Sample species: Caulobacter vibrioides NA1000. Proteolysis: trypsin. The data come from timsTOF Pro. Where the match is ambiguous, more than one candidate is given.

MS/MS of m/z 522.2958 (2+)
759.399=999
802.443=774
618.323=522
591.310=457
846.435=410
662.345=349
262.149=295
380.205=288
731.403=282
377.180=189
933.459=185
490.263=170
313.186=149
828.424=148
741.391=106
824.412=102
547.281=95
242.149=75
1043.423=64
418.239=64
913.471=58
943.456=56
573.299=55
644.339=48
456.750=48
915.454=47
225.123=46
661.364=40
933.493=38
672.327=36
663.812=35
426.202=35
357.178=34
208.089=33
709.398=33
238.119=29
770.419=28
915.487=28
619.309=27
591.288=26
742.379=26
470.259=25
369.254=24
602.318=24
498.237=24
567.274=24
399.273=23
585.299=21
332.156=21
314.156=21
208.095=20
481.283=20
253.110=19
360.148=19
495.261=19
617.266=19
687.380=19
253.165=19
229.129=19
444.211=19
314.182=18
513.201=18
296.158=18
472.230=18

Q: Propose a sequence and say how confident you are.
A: LQAIAETAAR - high

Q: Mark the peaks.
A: {"802.44": "y8+", "618.32": "y6+", "731.40": "y7+", "313.19": "b3+", "547.28": "y5+", "242.15": "b2+", "418.24": "y4+", "913.47": "y9-NH3+", "456.75": "y9-H2O++", "225.12": "b2-NH3+", "229.13": "y2-NH3+", "296.16": "b3-NH3+"}

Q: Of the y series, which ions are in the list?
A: y4, y5, y6, y7 and y8.

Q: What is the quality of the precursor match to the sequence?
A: The mass error is -0.1 ppm, as the calculated m/z is 522.2958.